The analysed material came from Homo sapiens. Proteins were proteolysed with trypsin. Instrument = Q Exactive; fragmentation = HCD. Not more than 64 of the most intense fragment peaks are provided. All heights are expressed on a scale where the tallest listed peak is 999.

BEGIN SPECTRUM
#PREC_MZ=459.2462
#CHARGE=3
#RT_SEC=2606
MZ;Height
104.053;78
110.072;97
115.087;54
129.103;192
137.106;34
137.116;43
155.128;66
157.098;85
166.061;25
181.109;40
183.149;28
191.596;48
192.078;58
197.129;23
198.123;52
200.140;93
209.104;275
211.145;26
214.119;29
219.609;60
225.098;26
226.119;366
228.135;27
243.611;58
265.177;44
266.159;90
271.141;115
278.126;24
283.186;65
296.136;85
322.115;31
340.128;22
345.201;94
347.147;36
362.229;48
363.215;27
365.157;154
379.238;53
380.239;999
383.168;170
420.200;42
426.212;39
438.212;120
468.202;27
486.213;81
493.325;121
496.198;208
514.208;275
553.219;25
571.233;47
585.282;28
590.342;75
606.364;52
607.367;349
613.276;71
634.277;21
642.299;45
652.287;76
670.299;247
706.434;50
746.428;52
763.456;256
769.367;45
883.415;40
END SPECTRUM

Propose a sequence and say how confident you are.
AHSSMVGVNLPQK[Label:13C(6)15N(2)] 0.99

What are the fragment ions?
104.053 [imm. M]; 110.072 [imm. H]; 129.103 [internal VG-CO]; 137.116 [y1-H2O]; 155.128 [y1]; 157.098 [internal VG]; 181.109 [a2]; 183.149 [internal LP-CO]; 198.123 [internal PQ-CO]; 200.140 [internal NL-CO]; 209.104 [b2]; 211.145 [internal LP]; 214.119 [internal VN]; 225.098 [internal HS]; 226.119 [internal PQ]; 228.135 [internal NL]; 265.177 [y2-H2O]; 266.159 [y2-NH3]; 271.141 [internal GVN]; 278.126 [b3-H2O]; 283.186 [y2]; 296.136 [b3]; 362.229 [y3-H2O]; 363.215 [y3-NH3]; 365.157 [b4-H2O]; 380.239 [y3]; 383.168 [b4]; 486.213 [a5]; 493.325 [y4]; 496.198 [b5-H2O]; 514.208 [b5]; 585.282 [a6]; 590.342 [y5-NH3]; 607.367 [y5]; 613.276 [b6]; 652.287 [b7-H2O]; 670.299 [b7]; 706.434 [y6]; 746.428 [y7-NH3]; 763.456 [y7]; 769.367 [b8]; 883.415 [b9]

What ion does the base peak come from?
The signal at m/z 380.239 corresponds to y3, namely the last 3 residues (PQK), charge 1+.

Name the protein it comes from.
Phosphoglycerate kinase 1 (PGK1, P00558), residues 172 to 184.